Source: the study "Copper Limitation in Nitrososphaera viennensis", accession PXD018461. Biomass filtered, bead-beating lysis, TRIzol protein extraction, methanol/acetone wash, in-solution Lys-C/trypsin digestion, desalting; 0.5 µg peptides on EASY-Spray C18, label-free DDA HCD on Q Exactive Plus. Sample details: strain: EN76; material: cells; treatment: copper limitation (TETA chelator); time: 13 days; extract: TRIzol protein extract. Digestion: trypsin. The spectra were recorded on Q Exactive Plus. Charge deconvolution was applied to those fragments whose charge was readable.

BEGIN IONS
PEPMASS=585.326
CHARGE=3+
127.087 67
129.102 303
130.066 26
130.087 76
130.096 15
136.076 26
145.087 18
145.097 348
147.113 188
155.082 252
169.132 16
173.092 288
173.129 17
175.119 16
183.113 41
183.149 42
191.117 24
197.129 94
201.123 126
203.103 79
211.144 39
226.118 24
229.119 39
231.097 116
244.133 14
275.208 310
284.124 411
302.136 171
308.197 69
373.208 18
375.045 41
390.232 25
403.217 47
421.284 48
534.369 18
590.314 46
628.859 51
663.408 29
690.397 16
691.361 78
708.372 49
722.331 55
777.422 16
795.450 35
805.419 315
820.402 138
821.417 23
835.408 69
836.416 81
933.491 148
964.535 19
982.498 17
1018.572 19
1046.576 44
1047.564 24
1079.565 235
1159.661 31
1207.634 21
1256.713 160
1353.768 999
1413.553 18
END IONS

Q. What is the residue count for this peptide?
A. 16 residues in total.

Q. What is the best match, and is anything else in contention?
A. ATEVPPLLLETAEDKK (99%)

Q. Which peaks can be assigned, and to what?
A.
129.102 y1-H2O
130.087 y1-NH3
145.097 a2
147.113 y1
155.082 b2-H2O
169.132 internal VP-CO
173.092 b2
183.149 internal PL-CO
197.129 internal VP
201.123 internal EV-CO
203.103 internal TE-CO
211.144 internal PL
229.119 internal EV
231.097 internal TE
275.208 y2
284.124 b3-H2O
302.136 b3
308.197 internal PPL
373.208 y3-NH3
390.232 y3
421.284 internal PPLL
534.369 internal PPLLL
590.314 y5
628.859 y11++
663.408 internal PPLLLE
691.361 y6
820.402 y7
933.491 y8
1046.576 y9
1159.661 y10
1256.713 y11
1353.768 y12

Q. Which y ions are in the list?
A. y1, y2, y3, y5, y6, y7, y8, y9, y10, y11 and y12.

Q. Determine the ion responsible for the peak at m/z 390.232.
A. m/z 390.232 corresponds to y3, i.e. the last 3 residues (DKK), charge 1+.